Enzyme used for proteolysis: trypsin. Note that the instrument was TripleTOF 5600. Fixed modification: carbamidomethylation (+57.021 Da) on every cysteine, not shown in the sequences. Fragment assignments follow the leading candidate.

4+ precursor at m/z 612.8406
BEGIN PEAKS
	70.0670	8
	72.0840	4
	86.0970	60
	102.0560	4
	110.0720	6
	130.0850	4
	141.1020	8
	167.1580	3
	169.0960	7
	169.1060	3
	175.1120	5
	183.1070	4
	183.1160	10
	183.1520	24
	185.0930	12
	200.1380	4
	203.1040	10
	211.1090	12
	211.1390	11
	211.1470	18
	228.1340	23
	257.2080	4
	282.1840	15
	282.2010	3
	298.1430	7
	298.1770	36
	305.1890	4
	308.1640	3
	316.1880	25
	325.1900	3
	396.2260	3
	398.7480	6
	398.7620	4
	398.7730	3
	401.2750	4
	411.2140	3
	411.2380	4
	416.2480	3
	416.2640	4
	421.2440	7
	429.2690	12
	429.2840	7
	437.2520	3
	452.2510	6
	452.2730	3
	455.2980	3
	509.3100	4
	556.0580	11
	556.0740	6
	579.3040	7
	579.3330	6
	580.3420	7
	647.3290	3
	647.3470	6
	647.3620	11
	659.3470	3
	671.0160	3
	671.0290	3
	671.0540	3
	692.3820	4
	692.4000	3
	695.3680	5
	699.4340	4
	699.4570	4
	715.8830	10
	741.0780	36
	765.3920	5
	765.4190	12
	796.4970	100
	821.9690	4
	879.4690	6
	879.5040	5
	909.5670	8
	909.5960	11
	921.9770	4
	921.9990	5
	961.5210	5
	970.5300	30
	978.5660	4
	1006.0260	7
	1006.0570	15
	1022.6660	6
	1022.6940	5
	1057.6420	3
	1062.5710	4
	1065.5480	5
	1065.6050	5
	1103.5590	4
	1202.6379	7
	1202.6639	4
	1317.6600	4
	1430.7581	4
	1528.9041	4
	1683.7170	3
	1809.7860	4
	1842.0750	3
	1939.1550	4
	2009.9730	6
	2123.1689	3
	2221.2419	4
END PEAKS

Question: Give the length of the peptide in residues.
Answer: A total of 23 residues.

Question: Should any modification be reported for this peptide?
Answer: The answer is no.

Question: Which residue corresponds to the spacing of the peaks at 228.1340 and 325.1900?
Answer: The peaks are 97.0560 apart, matching proline (P) with residue mass 97.0528.

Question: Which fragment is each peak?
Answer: 452.2510: y4, 580.3420: y5, 695.3680: y6, 879.5040: y8, 978.5660: y9, 1065.6050: y10, 1202.6639: y11, 1317.6600: y12, 659.3470: y12 2+, 1430.7581: y13, 715.8830: y13 2+, 765.4190: y14 2+, 821.9690: y15 2+, 921.9990: y17 2+, 970.5300: y18 2+, 647.3470: y18 3+, 1006.0570: y19 2+, 671.0290: y19 3+, 1062.5710: y20 2+, 2221.2419: y21, 741.0780: y21 3+, 556.0580: y21 4+, 228.1340: b2, 325.1900: b3, 509.3100: b5, 692.3820: b13 2+, 130.0850: y1-NH3, 961.5210: y9-NH3, 211.1090: b2-NH3, 308.1640: b3-NH3, 421.2440: b4-NH3, 200.1380: a2, 396.2260: internal NPLA, 437.2520: internal HSVI, 70.0670: imm. P, 86.0970: imm. L/I, 102.0560: imm. E, 110.0720: imm. H

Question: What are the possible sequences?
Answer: {"INPLAPAELVIDHSVIADKFGTK": 0.99}